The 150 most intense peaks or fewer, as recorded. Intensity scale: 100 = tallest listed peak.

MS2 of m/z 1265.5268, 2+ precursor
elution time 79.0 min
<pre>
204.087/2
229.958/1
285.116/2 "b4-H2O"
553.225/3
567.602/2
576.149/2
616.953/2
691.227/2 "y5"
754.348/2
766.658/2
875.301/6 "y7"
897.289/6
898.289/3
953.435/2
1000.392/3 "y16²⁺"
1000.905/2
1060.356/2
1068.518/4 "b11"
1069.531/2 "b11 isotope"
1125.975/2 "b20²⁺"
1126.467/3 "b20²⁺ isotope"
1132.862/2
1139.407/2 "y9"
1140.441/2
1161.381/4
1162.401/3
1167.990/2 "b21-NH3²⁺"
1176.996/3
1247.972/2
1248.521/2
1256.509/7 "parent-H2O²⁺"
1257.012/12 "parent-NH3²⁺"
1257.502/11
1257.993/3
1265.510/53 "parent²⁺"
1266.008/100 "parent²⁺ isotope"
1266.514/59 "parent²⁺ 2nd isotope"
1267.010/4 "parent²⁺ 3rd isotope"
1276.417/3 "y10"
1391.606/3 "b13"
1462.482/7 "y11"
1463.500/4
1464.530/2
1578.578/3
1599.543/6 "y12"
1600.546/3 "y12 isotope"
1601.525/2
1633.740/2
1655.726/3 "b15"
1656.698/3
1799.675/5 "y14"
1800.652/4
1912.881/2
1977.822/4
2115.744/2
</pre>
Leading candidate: SGSAIDSISLHWDTYPSHC[+57.0215]NTC[+57.0215], carrying a sodium ion in place of a proton (+21.982 Da) at an undetermined site (confidence 40%)
Observed mass: 2529.039 Da

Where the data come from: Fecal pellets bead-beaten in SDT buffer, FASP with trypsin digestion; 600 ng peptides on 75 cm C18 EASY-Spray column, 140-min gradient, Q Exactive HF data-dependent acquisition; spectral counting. Conditions of this sample: strain: C57BL/6J; material: feces; treatment: 20% casein protein diet. Digestion of the proteins employed trypsin. MS instrument: Q Exactive HF | fragmentation: HCD.